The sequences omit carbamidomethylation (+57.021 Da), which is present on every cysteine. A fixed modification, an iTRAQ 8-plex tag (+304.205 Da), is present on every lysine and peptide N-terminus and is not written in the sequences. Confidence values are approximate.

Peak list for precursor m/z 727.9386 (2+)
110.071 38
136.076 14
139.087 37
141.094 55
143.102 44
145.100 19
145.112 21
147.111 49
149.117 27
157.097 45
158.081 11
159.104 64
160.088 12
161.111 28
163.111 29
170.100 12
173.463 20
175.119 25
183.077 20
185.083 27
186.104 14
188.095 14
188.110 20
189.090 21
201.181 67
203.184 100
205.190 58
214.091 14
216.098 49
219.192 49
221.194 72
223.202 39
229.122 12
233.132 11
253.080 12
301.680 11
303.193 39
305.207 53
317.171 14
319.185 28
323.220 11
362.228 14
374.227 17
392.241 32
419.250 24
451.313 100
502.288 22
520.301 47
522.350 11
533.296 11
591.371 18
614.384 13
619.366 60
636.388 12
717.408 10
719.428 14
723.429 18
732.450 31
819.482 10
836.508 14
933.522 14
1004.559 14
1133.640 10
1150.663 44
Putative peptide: SQVISNAK (prob. 99%)
Monoisotopic mass: 1453.8714 Da; Precursor error: -6.0 ppm; Share of listed intensity explained: 25%; Neutral mass: 1453.863 Da; Order not shown by the fragments: none
Peak labels: y1+ = 451.313 | y2+ = 522.350 | y3+ = 636.388 | y4+ = 723.429 | y5+ = 836.508 | b1+ = 392.241 | b2+ = 520.301 | b3+ = 619.366 | b4+ = 732.450 | b5+ = 819.482 | b6+ = 933.522 | b7+ = 1004.559 | b2-H2O+ = 502.288 | a3+ = 591.371 | precursor-NH3++ = 719.428 | intact tag = 305.207

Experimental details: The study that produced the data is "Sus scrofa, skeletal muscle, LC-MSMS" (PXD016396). The sample analysed here came from Sus scrofa domesticus. Experimental condition: run type: fraction series; strain: Duroc x Landrace x Large White crossbred; material: longissimus dorsi skeletal muscle; multiplexed diets: control (1.31% lysine), lysine deficiency (0.83% lysine), lysine rescue, pooled reference; fraction: 14. Digestion was done with trypsin. Fragmentation by HCD; spectra measured on Orbitrap Fusion.